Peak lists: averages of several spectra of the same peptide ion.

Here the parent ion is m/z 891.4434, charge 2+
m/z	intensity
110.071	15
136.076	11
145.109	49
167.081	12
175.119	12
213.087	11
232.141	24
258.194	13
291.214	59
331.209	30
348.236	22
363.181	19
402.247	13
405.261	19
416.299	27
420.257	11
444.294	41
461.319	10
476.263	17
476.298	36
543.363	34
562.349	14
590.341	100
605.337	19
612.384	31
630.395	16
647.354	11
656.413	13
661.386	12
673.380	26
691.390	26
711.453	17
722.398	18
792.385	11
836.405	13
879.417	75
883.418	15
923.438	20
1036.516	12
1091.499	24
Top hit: (itraq4)-IFANTPDSGC(cam)VLGMR (99%)
Theoretical neutral mass: 1780.8722 Da | Intensity explained: 46% | Bonds covered: 10 of 14 | Order taken from the database: P6-D7, G9-V11, G13-M14
Ion assignments:
b4 590.341
y8 879.417
tag ion 145.109
b3 476.298
b5-H2O 673.380
b5 691.390
y10 1091.499
b2 405.261
y3 363.181
y4 476.263
a4 562.349
b1 258.194
y1 175.119
y7 792.385

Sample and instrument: Sample source (organism): Plasmodium falciparum. Fragment ions were generated by HCD.